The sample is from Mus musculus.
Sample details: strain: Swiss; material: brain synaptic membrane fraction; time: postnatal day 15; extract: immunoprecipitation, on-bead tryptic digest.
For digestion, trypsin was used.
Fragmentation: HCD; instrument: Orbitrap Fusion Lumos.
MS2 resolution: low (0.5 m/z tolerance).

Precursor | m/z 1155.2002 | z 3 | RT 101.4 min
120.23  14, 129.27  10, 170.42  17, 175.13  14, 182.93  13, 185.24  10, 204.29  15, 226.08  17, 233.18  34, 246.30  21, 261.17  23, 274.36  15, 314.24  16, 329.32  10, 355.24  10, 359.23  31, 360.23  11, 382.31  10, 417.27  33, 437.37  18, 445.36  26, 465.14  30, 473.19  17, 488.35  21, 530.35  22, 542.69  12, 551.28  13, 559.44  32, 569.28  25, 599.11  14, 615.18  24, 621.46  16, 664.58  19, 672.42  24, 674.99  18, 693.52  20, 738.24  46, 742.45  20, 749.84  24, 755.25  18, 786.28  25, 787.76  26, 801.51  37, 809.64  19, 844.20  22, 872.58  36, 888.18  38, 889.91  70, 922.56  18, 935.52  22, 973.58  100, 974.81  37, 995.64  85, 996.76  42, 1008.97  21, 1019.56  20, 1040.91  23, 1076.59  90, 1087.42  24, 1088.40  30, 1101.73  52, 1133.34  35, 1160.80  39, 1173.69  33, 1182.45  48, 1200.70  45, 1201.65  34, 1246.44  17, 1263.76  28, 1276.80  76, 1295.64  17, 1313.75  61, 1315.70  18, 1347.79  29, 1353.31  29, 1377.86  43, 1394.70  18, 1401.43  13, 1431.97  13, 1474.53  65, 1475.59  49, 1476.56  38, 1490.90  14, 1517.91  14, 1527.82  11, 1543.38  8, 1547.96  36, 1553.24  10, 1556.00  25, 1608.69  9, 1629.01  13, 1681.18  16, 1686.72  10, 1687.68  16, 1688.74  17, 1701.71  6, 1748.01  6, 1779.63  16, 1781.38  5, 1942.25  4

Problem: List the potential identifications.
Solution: SQGPRDTDDDEEEPDPYGFIVQTAEIAEIAR
Certainty: 0.99

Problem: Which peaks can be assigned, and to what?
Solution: 175.13: y1 | 246.30: y2 | 359.23: y3 | 488.35: y4 | 559.44: y5 | 672.42: y6 | 801.51: y7 | 872.58: y8 | 973.58: y9 | 1101.73: y10 | 1200.70: y11 | 1313.75: y12 | 1517.91: y14 | 889.91: y16^2+ | 995.64: y18^2+ | 1547.96: y27^2+ | 742.45: b7 | 1087.42: b10 | 1474.53: b13 | 738.24: b13^2+ | 786.28: b14^2+ | 1686.72: b15 | 844.20: b15^2+ | 1182.45: b21^2+ | 1553.24: b28^2+ | 1246.44: b22^2+ or y22^2+ | 120.23: imm(F) | 1201.65: y11 isotope | 1475.59: b13 isotope

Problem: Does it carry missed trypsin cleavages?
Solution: 1, namely after R5.

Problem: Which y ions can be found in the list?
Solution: y1, y2, y3, y4, y5, y6, y7, y8, y9, y10, y11, y12, y14, y16, y18 and y27.